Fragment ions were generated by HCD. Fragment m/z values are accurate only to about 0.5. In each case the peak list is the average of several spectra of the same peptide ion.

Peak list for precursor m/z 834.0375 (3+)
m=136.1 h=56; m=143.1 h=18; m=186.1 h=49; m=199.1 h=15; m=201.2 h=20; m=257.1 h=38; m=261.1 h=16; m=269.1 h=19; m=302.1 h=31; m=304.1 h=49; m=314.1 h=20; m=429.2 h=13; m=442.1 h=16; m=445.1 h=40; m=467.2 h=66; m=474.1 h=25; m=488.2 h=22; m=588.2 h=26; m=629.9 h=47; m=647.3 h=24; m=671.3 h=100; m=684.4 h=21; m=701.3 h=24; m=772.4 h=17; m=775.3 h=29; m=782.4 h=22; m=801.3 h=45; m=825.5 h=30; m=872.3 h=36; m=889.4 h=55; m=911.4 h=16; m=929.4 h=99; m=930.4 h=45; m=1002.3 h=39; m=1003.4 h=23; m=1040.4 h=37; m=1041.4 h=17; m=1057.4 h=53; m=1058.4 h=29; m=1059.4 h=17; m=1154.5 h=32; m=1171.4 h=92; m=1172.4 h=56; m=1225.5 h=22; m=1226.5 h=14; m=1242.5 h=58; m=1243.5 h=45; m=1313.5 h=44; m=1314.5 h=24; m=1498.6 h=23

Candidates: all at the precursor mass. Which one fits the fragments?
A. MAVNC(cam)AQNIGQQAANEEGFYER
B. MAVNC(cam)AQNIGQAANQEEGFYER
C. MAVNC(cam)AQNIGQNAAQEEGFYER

B, namely MAVNC(cam)AQNIGQAANQEEGFYER.

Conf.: almost certain
Peak annotations:
y5 671.3
y7 929.4
y9 1171.4
y3 467.2
y10 1242.5
y9 isotope 1172.4
Y immonium 136.1
b8 889.4
y8 1057.4
y2 304.1
b12^2+ 629.9
y10 isotope 1243.5
y7 isotope 930.4
y11 1313.5
b9 1002.3
y8-NH3 1040.4
b8-NH3 872.3
b3 302.1
b7 775.3
y8 isotope 1058.4
y11 isotope 1314.5
b6 647.3
y13 1498.6
b9 isotope 1003.4
y6-H2O 782.4
y10-NH3 1225.5
y7-H2O 911.4
y10-NH3 isotope 1226.5